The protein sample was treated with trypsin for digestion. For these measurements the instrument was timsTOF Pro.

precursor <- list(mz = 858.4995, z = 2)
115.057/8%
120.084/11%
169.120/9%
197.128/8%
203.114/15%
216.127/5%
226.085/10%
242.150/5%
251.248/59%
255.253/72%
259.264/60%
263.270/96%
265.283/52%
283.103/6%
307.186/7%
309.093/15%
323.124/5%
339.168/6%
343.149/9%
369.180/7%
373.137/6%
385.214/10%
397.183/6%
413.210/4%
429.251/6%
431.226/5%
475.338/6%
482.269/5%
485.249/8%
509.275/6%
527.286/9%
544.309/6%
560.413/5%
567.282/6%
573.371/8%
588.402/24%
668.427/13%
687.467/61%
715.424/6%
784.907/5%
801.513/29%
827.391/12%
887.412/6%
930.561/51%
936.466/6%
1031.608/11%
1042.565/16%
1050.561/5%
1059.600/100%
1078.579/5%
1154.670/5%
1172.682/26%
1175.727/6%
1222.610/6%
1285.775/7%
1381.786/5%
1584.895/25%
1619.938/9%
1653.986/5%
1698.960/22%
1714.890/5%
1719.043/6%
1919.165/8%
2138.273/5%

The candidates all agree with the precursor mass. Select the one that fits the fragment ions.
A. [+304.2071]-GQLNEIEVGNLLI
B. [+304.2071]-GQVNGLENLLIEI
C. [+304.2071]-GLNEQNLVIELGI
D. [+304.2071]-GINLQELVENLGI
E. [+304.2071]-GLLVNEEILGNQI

E, [+304.2071]-GLLVNEEILGNQI. Matched fragment ions of the b and y series: 1 for A, 1 for B, 2 for C, 1 for D and 10 for E.

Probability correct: 99%
What each peak is:
431.226 → y4
544.309 → y5
588.402 → b3
687.467 → b4
801.513 → b5
930.561 → b6
1059.600 → b7
1172.682 → b8
1285.775 → b9
1584.895 → b12
242.150 → y2-H2O
527.286 → y5-NH3
1042.565 → b7-NH3
1154.670 → b8-H2O
560.413 → a3
1031.608 → a7
373.137 → internal-NEE